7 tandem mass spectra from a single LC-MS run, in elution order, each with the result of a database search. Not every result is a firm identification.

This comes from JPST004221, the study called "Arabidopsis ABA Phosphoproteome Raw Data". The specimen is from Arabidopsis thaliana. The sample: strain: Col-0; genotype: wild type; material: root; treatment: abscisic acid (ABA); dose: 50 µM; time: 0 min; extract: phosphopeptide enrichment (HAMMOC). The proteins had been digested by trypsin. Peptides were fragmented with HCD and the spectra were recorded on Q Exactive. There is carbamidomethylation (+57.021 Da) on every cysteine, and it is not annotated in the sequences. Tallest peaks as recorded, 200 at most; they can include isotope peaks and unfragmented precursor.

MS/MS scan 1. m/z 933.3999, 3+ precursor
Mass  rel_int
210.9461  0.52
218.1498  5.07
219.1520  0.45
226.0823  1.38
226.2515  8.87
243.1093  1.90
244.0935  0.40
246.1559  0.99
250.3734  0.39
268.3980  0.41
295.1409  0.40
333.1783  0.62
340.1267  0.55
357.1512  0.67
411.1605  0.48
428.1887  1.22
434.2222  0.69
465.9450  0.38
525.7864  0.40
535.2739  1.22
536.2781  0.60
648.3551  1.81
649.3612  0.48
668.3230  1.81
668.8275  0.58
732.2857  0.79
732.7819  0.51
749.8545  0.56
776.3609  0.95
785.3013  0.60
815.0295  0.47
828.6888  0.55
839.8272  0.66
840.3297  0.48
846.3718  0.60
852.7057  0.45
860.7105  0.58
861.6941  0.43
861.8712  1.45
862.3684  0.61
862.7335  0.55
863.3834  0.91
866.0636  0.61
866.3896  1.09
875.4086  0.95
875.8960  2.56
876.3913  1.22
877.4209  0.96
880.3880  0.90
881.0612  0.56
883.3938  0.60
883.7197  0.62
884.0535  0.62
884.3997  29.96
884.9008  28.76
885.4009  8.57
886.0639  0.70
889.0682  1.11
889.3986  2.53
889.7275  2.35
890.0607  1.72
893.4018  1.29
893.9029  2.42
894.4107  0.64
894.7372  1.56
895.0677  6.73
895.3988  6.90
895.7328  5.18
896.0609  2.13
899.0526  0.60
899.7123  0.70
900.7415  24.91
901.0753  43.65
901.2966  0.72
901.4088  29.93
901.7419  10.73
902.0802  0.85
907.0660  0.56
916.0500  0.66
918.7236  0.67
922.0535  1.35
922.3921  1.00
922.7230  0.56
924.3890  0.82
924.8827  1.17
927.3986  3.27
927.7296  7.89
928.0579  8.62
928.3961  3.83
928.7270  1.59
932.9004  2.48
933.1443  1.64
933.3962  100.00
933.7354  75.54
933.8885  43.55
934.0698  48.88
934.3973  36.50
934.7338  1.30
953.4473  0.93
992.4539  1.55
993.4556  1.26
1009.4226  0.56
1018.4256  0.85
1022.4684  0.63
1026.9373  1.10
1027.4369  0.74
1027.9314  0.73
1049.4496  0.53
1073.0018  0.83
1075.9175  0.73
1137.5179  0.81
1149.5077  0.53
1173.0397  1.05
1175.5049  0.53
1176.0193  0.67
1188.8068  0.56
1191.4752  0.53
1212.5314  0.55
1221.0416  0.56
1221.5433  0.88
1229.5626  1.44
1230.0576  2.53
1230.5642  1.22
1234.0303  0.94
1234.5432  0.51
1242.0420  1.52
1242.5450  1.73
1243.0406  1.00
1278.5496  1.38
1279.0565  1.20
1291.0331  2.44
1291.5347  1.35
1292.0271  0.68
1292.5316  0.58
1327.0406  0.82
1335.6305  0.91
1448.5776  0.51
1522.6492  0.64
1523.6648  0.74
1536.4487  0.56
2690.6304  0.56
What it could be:
#1 NQNAETHRES[Phospho]TDTNKDNDITTDAK: 90%
Mods: phosphorylation on S10; Protein match: Probable receptor-like protein kinase At3g17420 (At3g17420, Q9LRP3); Taxon: Arabidopsis thaliana; Precursor neutral mass: 2797.178 Da
Assigned peaks:
933.3962 precursor+++
933.7354 precursor+++ isotope
934.0698 precursor+++ 2nd isotope
901.0753 precursor-H3PO4+++ isotope
934.3973 precursor+++ 3rd isotope
901.4088 precursor-H3PO4+++ 2nd isotope
900.7415 precursor-H3PO4+++
901.7419 precursor-H3PO4+++ 3rd isotope
928.0579 precursor-NH3+++ isotope
927.7296 precursor-NH3+++
218.1498 y2
928.3961 precursor-NH3+++ 2nd isotope
927.3986 precursor-H2O+++
1230.0576 y22-H3PO4++ isotope
1291.0331 b22++
243.1093 b2
648.3551 y6
668.3230 y12++
1242.5450 b22-H3PO4++ isotope
928.7270 precursor-NH3+++ 3rd isotope
992.4539 y9
1242.0420 b22-H3PO4++
1229.5626 y22-H3PO4++
226.0823 b2-NH3
1278.5496 y22++
1291.5347 b22++ isotope
993.4556 y9 isotope
428.1887 b4
535.2739 y5
1230.5642 y22-H3PO4++ 2nd isotope
1279.0565 y22++ isotope
924.8827 y16++ isotope
1026.9373 b18-H3PO4++
1243.0406 b22-H3PO4++ 2nd isotope
877.4209 y8
776.3609 y14++
953.4473 y17-H3PO4++
1335.6305 y12
1018.4256 b17++
924.3890 y16++
732.2857 b12++
1027.4369 b18-H3PO4++ isotope
1075.9175 b18++
1027.9314 b18-H3PO4++ 2nd isotope
434.2222 y4
1292.0271 b22++ 2nd isotope
357.1512 b3
839.8272 b14++
333.1783 y3
536.2781 y5 isotope
1292.5316 b22++ 3rd isotope
668.8275 y12++ isotope
340.1267 b3-NH3
1212.5314 y21-H2O++
1149.5077 b10-H3PO4
732.7819 b12++ isotope
411.1605 b4-NH3
649.3612 y6 isotope
840.3297 b14++ isotope
852.7057 y22+++
219.1520 y2 isotope

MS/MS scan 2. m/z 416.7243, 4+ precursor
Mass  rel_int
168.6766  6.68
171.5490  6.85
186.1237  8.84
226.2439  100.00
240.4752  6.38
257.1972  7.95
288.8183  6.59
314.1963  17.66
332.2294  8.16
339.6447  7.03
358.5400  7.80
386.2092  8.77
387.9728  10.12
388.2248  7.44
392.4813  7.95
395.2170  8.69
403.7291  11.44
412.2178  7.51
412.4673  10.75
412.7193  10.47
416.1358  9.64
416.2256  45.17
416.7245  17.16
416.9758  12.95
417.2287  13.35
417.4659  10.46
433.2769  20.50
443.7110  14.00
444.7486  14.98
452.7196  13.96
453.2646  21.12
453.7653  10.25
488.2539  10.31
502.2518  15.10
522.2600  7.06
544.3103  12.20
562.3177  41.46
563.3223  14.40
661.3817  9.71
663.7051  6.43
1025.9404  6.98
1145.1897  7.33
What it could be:
#1 KKPAS[Phospho]PSQVVETGKK: 75%
#2 KKPASPS[Phospho]QVVETGKK: 15%
These differ only in where the modification sits.
Precursor neutral mass: 1662.868 Da
Assigned peaks for the first candidate:
562.3177 y5
453.2646 b9-H3PO4++
433.2769 y4
416.7245 precursor++++
502.2518 b9++
563.3223 y5 isotope
443.7110 b8-H2O++
452.7196 b8++
417.2287 precursor++++ 2nd isotope
416.9758 precursor++++ isotope
544.3103 y5-H2O
403.7291 b8-H3PO4++
412.4673 precursor-NH3++++
412.7193 precursor-NH3++++ isotope
453.7653 b9-H3PO4++ isotope
661.3817 y6
186.1237 int GK
332.2294 y3
257.1972 b2
412.2178 precursor-H2O++++

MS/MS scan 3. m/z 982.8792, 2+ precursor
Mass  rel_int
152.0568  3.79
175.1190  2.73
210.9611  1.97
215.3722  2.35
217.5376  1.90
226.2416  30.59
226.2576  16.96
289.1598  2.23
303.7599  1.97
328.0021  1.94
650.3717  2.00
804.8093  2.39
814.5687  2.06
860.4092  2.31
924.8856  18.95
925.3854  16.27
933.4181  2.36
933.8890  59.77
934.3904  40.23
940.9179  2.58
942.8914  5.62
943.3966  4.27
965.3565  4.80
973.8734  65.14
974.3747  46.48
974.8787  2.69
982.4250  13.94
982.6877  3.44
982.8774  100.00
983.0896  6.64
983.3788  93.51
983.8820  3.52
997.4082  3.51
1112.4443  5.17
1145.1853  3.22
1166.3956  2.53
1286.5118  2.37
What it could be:
#1 EVARDS[Phospho]DDSEAEYENR: 90%
Mods: phosphorylation on S6; Precursor neutral mass: 1963.744 Da
Assigned peaks:
982.8774 precursor++
983.3788 precursor++ isotope
973.8734 precursor-H2O++
933.8890 precursor-H3PO4++
974.3747 precursor-H2O++ isotope
934.3904 precursor-H3PO4++ isotope
1112.4443 y9
983.8820 precursor++ 2nd isotope
997.4082 y8
175.1190 y1
974.8787 precursor-H2O++ 2nd isotope
1166.3956 b10-H2O
1286.5118 b12-H3PO4
289.1598 y2

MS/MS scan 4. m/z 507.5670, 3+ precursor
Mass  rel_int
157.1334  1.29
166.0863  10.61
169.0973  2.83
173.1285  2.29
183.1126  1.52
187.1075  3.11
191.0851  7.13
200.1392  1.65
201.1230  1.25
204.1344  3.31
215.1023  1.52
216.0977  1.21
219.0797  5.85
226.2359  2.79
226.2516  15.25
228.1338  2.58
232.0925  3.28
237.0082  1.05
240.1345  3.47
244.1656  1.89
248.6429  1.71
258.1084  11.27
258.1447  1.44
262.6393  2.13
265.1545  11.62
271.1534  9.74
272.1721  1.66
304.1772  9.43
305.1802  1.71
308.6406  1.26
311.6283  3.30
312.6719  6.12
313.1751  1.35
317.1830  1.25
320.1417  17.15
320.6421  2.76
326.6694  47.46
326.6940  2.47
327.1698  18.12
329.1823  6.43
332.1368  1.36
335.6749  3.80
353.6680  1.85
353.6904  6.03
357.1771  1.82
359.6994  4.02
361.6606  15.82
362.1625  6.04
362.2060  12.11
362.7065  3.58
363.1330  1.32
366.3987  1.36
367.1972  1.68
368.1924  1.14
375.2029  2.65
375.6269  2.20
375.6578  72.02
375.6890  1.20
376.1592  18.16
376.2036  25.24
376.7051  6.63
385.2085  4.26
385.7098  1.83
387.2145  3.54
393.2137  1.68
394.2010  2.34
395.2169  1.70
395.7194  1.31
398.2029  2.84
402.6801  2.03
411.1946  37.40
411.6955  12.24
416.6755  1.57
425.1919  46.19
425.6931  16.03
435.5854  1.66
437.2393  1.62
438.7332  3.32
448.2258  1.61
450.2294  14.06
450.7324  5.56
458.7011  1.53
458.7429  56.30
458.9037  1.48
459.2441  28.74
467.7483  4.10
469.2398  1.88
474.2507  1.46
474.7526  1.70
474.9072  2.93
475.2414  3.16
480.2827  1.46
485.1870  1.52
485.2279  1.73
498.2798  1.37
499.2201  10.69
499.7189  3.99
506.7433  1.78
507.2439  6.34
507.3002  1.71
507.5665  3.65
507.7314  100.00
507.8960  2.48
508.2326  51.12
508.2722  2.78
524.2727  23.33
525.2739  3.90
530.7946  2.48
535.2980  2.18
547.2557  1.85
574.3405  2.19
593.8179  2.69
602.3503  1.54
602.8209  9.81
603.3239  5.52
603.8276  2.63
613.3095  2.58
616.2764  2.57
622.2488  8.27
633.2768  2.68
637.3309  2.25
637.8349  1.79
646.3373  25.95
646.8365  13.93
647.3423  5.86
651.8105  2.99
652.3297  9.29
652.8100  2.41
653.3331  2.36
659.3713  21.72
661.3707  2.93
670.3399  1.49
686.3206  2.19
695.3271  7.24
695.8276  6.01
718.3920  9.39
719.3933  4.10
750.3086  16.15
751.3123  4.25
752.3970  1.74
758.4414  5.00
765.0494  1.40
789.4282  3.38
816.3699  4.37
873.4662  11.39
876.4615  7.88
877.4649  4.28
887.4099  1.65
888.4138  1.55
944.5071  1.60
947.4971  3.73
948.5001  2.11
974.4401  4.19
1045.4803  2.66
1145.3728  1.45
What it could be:
#1 MSGSLASAGSVS[Phospho]MKK: 70%
#2 MSGSLASAGS[Phospho]VSMKK: 25%
These differ only in where the modification sits.
Precursor neutral mass: 1519.679 Da
Assigned peaks for the first candidate:
646.3373 y14-H3PO4++
646.8365 y14-H3PO4++ isotope
602.8209 y13-H3PO4++
718.3920 y7-H3PO4
876.4615 y9-H3PO4
695.3271 y14++
191.0851 a2
695.8276 y14++ isotope
647.3423 y14-H3PO4++ 2nd isotope
219.0797 b2
603.3239 y13-H3PO4++ isotope
816.3699 y7
877.4649 y9-H3PO4 isotope
974.4401 y9
719.3933 y7-H3PO4 isotope
359.6994 y7-H3PO4++
947.4971 y10-H3PO4
507.5665 precursor+++
789.4282 y8-H3PO4
438.7332 y9-H3PO4++
475.2414 precursor-H3PO4+++ isotope
651.8105 y13++
474.9072 precursor-H3PO4+++
661.3707 y6-H3PO4
1045.4803 y10
603.8276 y13-H3PO4++ 2nd isotope
616.2764 b7-H2O
530.7946 y11-H3PO4++
507.8960 precursor+++ isotope
686.3206 y14-H2O++
574.3405 y5-H3PO4
948.5001 y10-H3PO4 isotope
547.2557 b6
395.2169 y8-H3PO4++
474.7526 y10-H3PO4++ isotope
887.4099 y8
888.4138 y8 isotope
474.2507 y10-H3PO4++
363.1330 b4
395.7194 y8-H3PO4++ isotope

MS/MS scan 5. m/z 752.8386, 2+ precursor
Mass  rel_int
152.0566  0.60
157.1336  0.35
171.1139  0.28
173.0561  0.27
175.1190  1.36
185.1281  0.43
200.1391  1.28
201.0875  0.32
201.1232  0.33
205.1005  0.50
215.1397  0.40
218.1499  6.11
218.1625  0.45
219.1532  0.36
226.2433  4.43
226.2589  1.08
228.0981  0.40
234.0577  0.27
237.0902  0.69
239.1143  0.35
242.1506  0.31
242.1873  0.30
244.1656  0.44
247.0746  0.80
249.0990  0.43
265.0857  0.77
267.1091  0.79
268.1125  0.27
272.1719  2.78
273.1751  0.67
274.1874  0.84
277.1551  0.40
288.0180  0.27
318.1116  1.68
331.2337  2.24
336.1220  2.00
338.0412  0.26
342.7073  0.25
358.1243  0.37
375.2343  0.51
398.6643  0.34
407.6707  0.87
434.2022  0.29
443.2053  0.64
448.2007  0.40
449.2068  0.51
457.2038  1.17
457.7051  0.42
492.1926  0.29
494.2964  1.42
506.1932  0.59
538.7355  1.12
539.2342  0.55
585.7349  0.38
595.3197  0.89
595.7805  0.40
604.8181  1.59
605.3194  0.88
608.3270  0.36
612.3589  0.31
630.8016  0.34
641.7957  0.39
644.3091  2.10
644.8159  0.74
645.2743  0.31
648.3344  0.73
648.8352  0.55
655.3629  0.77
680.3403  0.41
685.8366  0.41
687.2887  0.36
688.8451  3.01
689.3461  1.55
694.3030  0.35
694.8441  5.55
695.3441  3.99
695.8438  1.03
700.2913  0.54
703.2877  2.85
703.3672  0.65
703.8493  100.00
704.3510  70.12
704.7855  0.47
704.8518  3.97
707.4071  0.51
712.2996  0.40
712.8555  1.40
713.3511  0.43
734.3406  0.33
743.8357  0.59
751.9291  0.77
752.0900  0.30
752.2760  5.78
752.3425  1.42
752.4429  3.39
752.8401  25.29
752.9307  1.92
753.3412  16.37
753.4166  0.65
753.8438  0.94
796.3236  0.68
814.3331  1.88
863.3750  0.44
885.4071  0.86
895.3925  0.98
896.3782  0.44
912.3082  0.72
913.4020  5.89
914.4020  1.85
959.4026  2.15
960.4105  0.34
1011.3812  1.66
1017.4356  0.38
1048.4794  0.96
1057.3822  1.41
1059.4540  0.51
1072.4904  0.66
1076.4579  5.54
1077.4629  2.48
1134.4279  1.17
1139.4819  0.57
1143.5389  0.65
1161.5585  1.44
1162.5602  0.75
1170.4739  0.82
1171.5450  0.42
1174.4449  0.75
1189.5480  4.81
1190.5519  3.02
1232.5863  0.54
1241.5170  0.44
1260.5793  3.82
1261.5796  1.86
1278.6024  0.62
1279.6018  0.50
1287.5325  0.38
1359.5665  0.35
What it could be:
#1 [Acetyl]-S[Phospho]SSREENVYLAK: 50%
#2 [Acetyl]-SS[Phospho]SREENVYLAK: 40%
These differ only in where the modification sits.
Protein match: 14-3-3-like protein GF14 nu (GRF7, Q96300); Taxon: Arabidopsis thaliana; Precursor neutral mass: 1503.663 Da
Assigned peaks for the first candidate:
703.8493 precursor-H3PO4++
704.3510 precursor-H3PO4++ isotope
752.8401 precursor++
753.3412 precursor++ isotope
218.1499 y2
913.4020 b8-H3PO4
1076.4579 b9-H3PO4
1189.5480 b10-H3PO4
704.8518 precursor-H3PO4++ 2nd isotope
1260.5793 b11-H3PO4
1190.5519 b10-H3PO4 isotope
1077.4629 b9-H3PO4 isotope
331.2337 y3
814.3331 b7-H3PO4
1261.5796 b11-H3PO4 isotope
914.4020 b8-H3PO4 isotope
1011.3812 b8
604.8181 y10++
494.2964 y4
200.1391 y2-H2O
457.2038 b8-H3PO4++
538.7355 b9-H3PO4++
753.8438 precursor++ 2nd isotope
605.3194 y10++ isotope
407.6707 b7-H3PO4++
1174.4449 b9
648.3344 y11++
912.3082 b7
506.1932 b8++
743.8357 precursor-H2O++
539.2342 b9-H3PO4++ isotope
648.8352 y11++ isotope
700.2913 b6-H3PO4
707.4071 y6
185.1281 int LA
457.7051 b8-H3PO4++ isotope
277.1551 int YL
1287.5325 b10
219.1532 y2 isotope
157.1336 int LA-CO
630.8016 b11-H3PO4++
201.1232 y2-NH3

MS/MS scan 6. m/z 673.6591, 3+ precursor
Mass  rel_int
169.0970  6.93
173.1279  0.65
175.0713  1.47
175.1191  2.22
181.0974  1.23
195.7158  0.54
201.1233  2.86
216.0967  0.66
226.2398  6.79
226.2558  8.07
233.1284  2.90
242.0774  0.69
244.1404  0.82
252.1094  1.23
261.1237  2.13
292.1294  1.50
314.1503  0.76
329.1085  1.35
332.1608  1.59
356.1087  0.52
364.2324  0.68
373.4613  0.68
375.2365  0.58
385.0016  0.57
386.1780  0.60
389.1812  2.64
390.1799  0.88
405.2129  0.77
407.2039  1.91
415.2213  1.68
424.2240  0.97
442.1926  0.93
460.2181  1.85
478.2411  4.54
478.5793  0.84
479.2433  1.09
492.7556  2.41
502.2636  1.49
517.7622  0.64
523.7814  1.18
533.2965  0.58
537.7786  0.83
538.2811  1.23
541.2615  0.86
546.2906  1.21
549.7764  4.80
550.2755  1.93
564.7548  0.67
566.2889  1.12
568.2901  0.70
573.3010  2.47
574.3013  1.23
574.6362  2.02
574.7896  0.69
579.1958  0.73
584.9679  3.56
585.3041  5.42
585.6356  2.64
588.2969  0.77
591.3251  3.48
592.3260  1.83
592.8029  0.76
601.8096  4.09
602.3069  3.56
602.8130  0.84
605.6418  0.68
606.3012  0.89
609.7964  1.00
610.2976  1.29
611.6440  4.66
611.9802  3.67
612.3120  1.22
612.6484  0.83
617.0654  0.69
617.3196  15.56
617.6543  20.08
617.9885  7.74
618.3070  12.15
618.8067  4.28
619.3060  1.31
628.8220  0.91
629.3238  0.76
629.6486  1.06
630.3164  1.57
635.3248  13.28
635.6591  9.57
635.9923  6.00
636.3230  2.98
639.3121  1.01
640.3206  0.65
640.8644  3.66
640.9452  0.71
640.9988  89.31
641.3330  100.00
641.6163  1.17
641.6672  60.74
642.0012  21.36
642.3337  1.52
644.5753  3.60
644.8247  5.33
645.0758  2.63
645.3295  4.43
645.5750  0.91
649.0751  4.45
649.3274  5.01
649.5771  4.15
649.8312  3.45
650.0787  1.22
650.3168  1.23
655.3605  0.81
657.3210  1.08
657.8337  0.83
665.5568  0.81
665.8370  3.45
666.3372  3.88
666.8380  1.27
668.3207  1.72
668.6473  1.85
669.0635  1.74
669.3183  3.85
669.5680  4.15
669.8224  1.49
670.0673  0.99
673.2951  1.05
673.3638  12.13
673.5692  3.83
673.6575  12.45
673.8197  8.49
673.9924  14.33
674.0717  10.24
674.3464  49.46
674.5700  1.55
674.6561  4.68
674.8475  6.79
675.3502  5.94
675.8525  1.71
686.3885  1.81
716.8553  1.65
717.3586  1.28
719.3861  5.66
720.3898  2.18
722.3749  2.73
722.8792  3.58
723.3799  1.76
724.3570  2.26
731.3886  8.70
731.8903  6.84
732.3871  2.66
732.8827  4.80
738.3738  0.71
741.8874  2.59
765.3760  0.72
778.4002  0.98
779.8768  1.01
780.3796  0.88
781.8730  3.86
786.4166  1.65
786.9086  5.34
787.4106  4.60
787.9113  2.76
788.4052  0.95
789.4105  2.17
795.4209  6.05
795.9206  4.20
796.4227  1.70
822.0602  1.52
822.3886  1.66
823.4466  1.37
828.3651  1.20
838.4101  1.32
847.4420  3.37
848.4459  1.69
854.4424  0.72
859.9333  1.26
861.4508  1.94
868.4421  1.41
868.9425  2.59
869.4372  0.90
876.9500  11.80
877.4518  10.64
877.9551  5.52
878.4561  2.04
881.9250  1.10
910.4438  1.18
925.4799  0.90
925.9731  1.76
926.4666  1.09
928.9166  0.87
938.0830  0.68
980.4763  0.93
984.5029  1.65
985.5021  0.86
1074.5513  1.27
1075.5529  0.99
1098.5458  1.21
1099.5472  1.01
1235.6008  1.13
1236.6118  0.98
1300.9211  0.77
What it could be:
#1 APYQLIHNHQQIAYS[Phospho]R: 99%
Mods: phosphorylation on S15; Precursor neutral mass: 2017.955 Da
Assigned peaks:
641.3330 precursor-H3PO4+++ isotope
640.9988 precursor-H3PO4+++
641.6672 precursor-H3PO4+++ 2nd isotope
642.0012 precursor-H3PO4+++ 3rd isotope
673.9924 precursor+++ isotope
673.6575 precursor+++
618.3070 y10-H3PO4++
876.9500 y14-H3PO4++
877.4518 y14-H3PO4++ isotope
731.3886 y12-H3PO4++
169.0970 b2
731.8903 y12-H3PO4++ isotope
795.4209 y13-H3PO4++
719.3861 y6-H3PO4
877.9551 y14-H3PO4++ 2nd isotope
549.7764 y9-H3PO4++
478.2411 y4-H3PO4
618.8067 y10-H3PO4++ isotope
795.9206 y13-H3PO4++ isotope
601.8096 b10++
666.3372 b11++ isotope
722.8792 b12++ isotope
602.3069 b10++ isotope
591.3251 y5-H3PO4
665.8370 b11++
847.4420 y7-H3PO4
233.1284 int PY-CO
722.3749 b12++
732.3871 y12-H3PO4++ 2nd isotope
389.1812 int PYQ
573.3010 b5
492.7556 y8-H3PO4++
175.1191 y1
720.3898 y6-H3PO4 isotope
261.1237 int PY
878.4561 y14-H3PO4++ 3rd isotope
550.2755 y9-H3PO4++ isotope
407.2039 y3-H3PO4
460.2181 b4
592.3260 y5-H3PO4 isotope
686.3885 b6
723.3799 b12++ 2nd isotope
925.9731 y15-H3PO4++ isotope
796.4227 y13-H3PO4++ 2nd isotope
848.4459 y7-H3PO4 isotope
984.5029 y8-H3PO4
332.1608 b3
292.1294 int YQ
502.2636 int PYQL
823.4466 b7
619.3060 y10-H3PO4++ 2nd isotope
1074.5513 b9
666.8380 b11++ 2nd isotope
574.3013 b5 isotope
252.1094 int HN
1098.5458 y9-H3PO4
1235.6008 y10-H3PO4
479.2433 y4-H3PO4 isotope
926.4666 y15-H3PO4++ 2nd isotope
657.3210 b11-NH3++
1099.5472 y9-H3PO4 isotope
1075.5529 b9 isotope
1236.6118 y10-H3PO4 isotope
424.2240 y7-H3PO4++
925.4799 y15-H3PO4++
985.5021 y8-H3PO4 isotope
602.8130 b10++ 2nd isotope
537.7786 b9++
244.1404 y2-H3PO4
405.2129 int YQL
592.8029 b10-H2O++
314.1503 b3-H2O
364.2324 int LIH

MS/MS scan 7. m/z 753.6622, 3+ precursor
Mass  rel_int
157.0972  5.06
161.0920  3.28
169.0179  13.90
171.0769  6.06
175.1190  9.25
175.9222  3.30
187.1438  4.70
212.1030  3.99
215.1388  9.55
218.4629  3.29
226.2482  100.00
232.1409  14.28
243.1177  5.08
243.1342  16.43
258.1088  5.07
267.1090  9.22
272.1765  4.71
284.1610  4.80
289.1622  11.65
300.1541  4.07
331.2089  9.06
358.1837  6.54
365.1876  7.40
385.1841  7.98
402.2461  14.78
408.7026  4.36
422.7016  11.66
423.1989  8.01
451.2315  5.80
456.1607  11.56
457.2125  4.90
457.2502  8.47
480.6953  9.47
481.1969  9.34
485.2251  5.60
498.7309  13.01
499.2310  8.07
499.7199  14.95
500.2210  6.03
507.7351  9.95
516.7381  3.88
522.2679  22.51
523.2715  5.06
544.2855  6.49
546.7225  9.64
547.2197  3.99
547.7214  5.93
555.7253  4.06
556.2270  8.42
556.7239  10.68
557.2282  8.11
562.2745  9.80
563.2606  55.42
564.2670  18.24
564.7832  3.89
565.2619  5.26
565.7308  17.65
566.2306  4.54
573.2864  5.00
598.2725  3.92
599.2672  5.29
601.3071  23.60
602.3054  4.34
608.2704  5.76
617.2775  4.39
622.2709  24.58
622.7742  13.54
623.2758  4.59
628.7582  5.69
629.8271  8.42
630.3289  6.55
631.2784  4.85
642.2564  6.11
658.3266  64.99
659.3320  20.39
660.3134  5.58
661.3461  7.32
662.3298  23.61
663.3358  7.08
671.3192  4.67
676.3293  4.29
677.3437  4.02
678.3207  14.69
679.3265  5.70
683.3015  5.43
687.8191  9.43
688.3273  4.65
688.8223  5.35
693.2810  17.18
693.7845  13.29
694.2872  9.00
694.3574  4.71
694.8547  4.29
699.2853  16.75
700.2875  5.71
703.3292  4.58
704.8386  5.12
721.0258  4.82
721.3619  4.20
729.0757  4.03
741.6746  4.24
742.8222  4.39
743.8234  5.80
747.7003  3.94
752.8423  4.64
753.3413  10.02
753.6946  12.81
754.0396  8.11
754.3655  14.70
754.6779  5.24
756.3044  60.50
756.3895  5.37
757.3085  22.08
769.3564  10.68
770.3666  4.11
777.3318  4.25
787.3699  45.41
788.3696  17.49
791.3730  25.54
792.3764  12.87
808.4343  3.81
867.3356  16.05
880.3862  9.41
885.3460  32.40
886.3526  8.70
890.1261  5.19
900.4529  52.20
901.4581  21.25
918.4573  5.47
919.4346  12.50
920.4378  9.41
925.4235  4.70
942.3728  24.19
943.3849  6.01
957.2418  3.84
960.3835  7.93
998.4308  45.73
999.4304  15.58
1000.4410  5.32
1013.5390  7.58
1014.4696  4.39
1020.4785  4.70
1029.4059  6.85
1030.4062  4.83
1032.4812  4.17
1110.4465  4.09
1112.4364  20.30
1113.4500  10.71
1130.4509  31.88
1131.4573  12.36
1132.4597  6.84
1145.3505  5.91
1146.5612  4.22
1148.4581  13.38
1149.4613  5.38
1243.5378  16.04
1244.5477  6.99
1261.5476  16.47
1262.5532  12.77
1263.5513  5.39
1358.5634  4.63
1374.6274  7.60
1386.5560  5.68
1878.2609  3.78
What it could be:
#1 HEGVVSS[Phospho]PSSTILEGGSVS[Phospho]NR: 65%
#2 HEGVVS[Phospho]SPSSTILEGGSVS[Phospho]NR: 35%
These differ only in where the modification sits.
Precursor neutral mass: 2257.965 Da
Assigned peaks for the first candidate:
658.3266 y7-H3PO4
756.3044 y7
900.4529 y9-H3PO4
998.4308 y9
787.3699 y8-H3PO4
885.3460 y8
1130.4509 b11-H2O
622.2709 b12-H2O++
942.3728 b9-H2O
601.3071 y6-H3PO4
522.2679 b5
757.3085 y7 isotope
901.4581 y9-H3PO4 isotope
659.3320 y7-H3PO4 isotope
565.7308 b11-H2O++
788.3696 y8-H3PO4 isotope
699.2853 y6
1261.5476 b12
243.1342 int LE
867.3356 y8-H2O
1243.5378 b12-H2O
999.4304 y9 isotope
499.7199 y9++
678.3207 b7-H3PO4
622.7742 b12-H2O++ isotope
1148.4581 b11
1262.5532 b12 isotope
919.4346 y18-H3PO4++
1131.4573 b11-H2O isotope
289.1622 y2
456.1607 y3
215.1388 int TI
480.6953 b9++
687.8191 b13++
481.1969 b9++ isotope
175.1190 y1
267.1090 b2
886.3526 y8 isotope
457.2502 y4-H3PO4
960.3835 b9
1374.6274 b13
1013.5390 y10-H3PO4
1244.5477 b12-H2O isotope
1029.4059 b10-H2O
1132.4597 b11-H2O 2nd isotope
358.1837 y3-H3PO4
544.2855 y5-H3PO4
642.2564 y5
500.2210 y9++ isotope
700.2875 y6 isotope
679.3265 b7-H3PO4 isotope
1263.5513 b12 2nd isotope
1149.4613 b11 isotope
1000.4410 y9 2nd isotope
157.0972 int GV
523.2715 b5 isotope
631.2784 b12++
1030.4062 b10-H2O isotope
187.1438 int TI-CO
623.2758 b12-H2O++ 2nd isotope
566.2306 b11-H2O++ isotope
602.3054 y6-H3PO4 isotope
300.1541 int LEG
212.1030 b4++
598.2725 y11-NH3++